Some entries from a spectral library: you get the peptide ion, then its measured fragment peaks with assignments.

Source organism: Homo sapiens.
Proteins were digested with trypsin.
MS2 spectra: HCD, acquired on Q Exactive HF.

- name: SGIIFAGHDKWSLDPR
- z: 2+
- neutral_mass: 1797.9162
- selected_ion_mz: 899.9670
ProductMz Abund     Annotation
110.0716  22        H immonium
120.0812  19        F immonium
129.1027  34
136.0759  19
147.1131  18
171.1134  11        internal GI
175.1194  63        y1
233.1656  18
254.1605  13        y2-18
255.1448  23        y2-17
258.1448  76        b3
272.1719  999       y2
303.1078  12
371.2298  26        b4
374.2398  15
509.2502  11
588.2495  11
714.8607  13        y12^2+
755.4163  11        a8
771.3875  11        y13^2+
773.3950  16        y6
783.4135  17        b8
786.4141  13
882.4174  29
891.4548  14        precursor-17^2+
939.4277  30
1010.4738 23
1016.5179 19        y8
1026.5327 33        b10
1153.5724 11        y9
1157.5433 35
1210.5889 32        y10
1212.6116 22        b11
1217.6426 11
1270.6227 17
1281.6361 28        y11
1428.7134 27        y12
1430.7074 12
1509.7375 19        b14-18
1527.7645 227       b14
//
Match probability: 99%